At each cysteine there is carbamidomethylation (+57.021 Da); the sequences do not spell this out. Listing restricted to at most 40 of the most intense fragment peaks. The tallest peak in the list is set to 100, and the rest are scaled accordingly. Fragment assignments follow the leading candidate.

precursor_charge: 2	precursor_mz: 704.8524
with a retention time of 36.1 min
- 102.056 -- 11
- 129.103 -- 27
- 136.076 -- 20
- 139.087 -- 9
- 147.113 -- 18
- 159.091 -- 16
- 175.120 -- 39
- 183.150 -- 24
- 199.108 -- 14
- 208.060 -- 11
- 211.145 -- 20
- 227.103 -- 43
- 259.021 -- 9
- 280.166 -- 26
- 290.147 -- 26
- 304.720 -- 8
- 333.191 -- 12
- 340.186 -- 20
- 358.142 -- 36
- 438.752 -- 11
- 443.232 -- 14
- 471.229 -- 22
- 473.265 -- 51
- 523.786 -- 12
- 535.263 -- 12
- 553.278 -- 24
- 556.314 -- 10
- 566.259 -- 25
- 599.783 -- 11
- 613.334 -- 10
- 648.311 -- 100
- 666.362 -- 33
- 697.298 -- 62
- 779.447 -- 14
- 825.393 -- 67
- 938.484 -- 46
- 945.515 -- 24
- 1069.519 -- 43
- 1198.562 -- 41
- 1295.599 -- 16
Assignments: 175.120 [y1 +R] | 290.147 [y2 +D] | 566.259 [y4 +FE] | 697.298 [y5 +M] | 825.393 [y6 +K] | 938.484 [y7 +L] | 1069.519 [y8 +M] | 535.263 [y8++] | 1198.562 [y9 +E] | 599.783 [y9++] | 1295.599 [y10 +P] | 648.311 [y10++] | 211.145 [b2 +LP] | 340.186 [b3 +E] | 471.229 [b4 +M] | 183.150 [a2] | 443.232 [a4] | 199.108 [internal PE-CO] | 227.103 [internal PE] | 358.142 [internal PEM] | 102.056 [imm(E)]
Ranking: {"LPEMLKMFEDR": "99%"}
Modified residues: none; Calculated monoisotopic mass: 1407.6890 Da; Error: +0.9 ppm; Share of listed intensity explained: 67%; From protein: Glutathione S-transferase class-mu 26 kDa isozyme (P08515)

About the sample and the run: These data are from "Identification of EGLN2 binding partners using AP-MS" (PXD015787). The sample is from Homo sapiens. The sample: material: cell lysate GST pull-down; extract: GST affinity purification, tryptic peptides. Proteolytic enzyme: trypsin. Instrument: Q Exactive (fragmentation by HCD).